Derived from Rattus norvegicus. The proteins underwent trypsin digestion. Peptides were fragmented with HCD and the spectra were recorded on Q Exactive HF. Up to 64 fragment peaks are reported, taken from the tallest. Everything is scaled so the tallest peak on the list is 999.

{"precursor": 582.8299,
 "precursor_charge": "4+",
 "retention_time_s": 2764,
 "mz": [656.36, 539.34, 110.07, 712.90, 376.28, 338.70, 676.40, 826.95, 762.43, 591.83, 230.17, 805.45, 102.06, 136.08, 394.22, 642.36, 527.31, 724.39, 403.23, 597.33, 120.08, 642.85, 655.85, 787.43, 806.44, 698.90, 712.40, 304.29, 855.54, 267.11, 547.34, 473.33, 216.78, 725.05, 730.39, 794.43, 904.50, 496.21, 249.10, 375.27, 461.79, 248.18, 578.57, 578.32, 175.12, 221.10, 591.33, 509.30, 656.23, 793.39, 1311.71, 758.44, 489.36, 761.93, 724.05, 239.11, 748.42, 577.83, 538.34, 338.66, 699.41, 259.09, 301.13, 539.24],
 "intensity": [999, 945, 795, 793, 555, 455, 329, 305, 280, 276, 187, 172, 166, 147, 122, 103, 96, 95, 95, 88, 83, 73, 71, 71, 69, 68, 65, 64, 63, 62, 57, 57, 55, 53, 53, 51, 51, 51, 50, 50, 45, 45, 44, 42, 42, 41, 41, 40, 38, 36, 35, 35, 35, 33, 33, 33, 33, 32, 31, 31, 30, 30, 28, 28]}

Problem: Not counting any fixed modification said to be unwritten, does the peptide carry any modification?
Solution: Yes, as follows: a TMT 6/10/11-plex tag on the N-terminus, a TMT 6/10/11-plex tag on K1 and a TMT 6/10/11-plex tag on K13.

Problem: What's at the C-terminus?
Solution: K, lysine.

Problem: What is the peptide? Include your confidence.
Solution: [+229.1629]-K[+229.1629]FSTMEELVEHYK[+229.1629]
Reliability: 99%

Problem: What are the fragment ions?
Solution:
  102.06 imm E
  110.07 imm H
  120.08 imm F
  136.08 imm Y
  230.17 tag ion
  239.11 internal EH-CO
  249.10 internal EH-H2O
  259.09 internal EE
  267.11 internal EH
  301.13 internal HY
  338.70 y3^2
  376.28 y1
  394.22 y4-H2O^2
  403.23 y4^2
  461.79 b4^2
  509.30 y6^2
  527.31 b5^2
  539.34 y2
  578.32 precursor-H2O^4
  578.57 precursor-NH3^4
  591.83 b6^2
  597.33 b11^3
  656.36 b7^2
  676.40 y3
  712.90 b8^2
  762.43 b9^2
  787.43 y4-H2O
  805.45 y4
  826.95 b10^2
  1311.71 b7

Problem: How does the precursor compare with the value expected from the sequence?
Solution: The computed m/z is 582.8274; the error is therefore +4.3 ppm.

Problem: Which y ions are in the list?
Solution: y1, y2, y3, y4 and y6.

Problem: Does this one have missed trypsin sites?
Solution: Missed cleavages: 1; C-terminal to K1.

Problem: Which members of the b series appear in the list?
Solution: b4, b5, b6, b7, b8, b9, b10 and b11.